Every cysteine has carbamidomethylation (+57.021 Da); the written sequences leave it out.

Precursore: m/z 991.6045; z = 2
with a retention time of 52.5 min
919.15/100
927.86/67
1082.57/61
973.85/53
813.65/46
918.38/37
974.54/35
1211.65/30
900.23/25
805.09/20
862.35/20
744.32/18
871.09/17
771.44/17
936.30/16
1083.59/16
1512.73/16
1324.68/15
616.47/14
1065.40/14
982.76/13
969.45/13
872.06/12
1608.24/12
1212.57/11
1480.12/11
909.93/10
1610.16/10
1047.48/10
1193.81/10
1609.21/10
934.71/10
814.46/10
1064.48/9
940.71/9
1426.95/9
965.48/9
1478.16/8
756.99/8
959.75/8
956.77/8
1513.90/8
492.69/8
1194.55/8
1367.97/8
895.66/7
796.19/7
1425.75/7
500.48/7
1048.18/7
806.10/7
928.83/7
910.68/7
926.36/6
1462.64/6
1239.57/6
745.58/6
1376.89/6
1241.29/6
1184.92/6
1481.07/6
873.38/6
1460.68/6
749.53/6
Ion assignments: 744.32 [y6] | 1082.57 [y9 +PLK] | 1211.65 [y10 +E] | 1324.68 [y11 +I] | 1425.75 [y12 +T] | 1512.73 [y13 +S] | 756.99 [y13^2+] | 813.65 [y14^2+ +L] | 871.09 [y15^2+ +D] | 771.44 [b7] | 900.23 [b8 +E] | 918.38 [b16^2+] | 1064.48 [y9-18] | 1194.55 [y10-17] | 1462.64 [b13-17] | 969.45 [a9] | 982.76 [prec-18^2+] | 1083.59 [y9 iso1] | 1212.57 [y10 iso1] | 1513.90 [y13 iso1]
Leading candidate: IKDLSTIEPLKKLENLK [0.99]
Modifications: none; Molecular formula: C90H160N22O27; Precursor error: +6.1 ppm; Protein match: Acidic leucine-rich nuclear phosphoprotein 32 family member A (ANP32A, P39687); Taxon: Homo sapiens; Observed mass: 1981.194 Da; Order taken from the database: I1-K2, P9-K11, K12-L16

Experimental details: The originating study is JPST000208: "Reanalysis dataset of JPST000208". The analysed material came from Homo sapiens. Cleavage enzyme: trypsin. The data come from LTQ Orbitrap Velos. Fragment m/z values are accurate only to about 0.5.